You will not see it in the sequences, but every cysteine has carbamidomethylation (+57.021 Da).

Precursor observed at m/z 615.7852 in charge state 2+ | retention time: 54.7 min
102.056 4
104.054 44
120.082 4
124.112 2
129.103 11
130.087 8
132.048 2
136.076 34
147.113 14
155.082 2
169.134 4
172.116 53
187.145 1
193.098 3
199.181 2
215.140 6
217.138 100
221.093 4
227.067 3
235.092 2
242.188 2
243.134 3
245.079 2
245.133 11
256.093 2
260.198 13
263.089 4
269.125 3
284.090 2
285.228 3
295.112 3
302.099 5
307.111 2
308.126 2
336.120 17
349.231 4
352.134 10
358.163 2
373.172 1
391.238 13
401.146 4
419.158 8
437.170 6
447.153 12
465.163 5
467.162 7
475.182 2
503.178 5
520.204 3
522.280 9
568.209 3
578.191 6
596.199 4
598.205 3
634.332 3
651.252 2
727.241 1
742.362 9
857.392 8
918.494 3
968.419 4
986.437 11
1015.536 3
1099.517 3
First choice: MLEDGYMMLK (secure, 99%)
Modifications: none
Error: +5.2 ppm
Bond coverage: 8 of 9
Order taken from the database: G5-Y6
Peak assignments: 147.113 [y1] | 260.198 [y2] | 391.238 [y3] | 522.280 [y4] | 742.362 [y6] | 857.392 [y7] | 986.437 [y8] | 1099.517 [y9] | 245.133 [b2] | 129.103 [y1-H2O] | 130.087 [y1-NH3] | 242.188 [y2-H2O] | 968.419 [y8-H2O] | 217.138 [a2] | 193.098 [internal GY-CO] | 215.140 [internal LE-CO] | 221.093 [internal GY] | 227.067 [internal ED-H2O] | 235.092 [internal MM-CO] | 243.134 [internal LE] | 245.079 [internal ED] | 263.089 [internal MM] | 284.090 [internal EDG-H2O] | 295.112 [internal YM] | 302.099 [internal EDG] | 336.120 [internal DGY] | 352.134 [internal GYM] | 358.163 [internal LED] | 465.163 [internal EDGY] | 467.162 [internal DGYM] | 102.056 [immonium E] | 104.054 [immonium M] | 136.076 [immonium Y]

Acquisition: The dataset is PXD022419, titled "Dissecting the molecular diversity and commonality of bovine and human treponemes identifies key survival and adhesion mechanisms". The sample: organism: Treponema sp. T19; material: cell pellet. Proteolytic enzyme: trypsin. The peptides were measured on Q Exactive.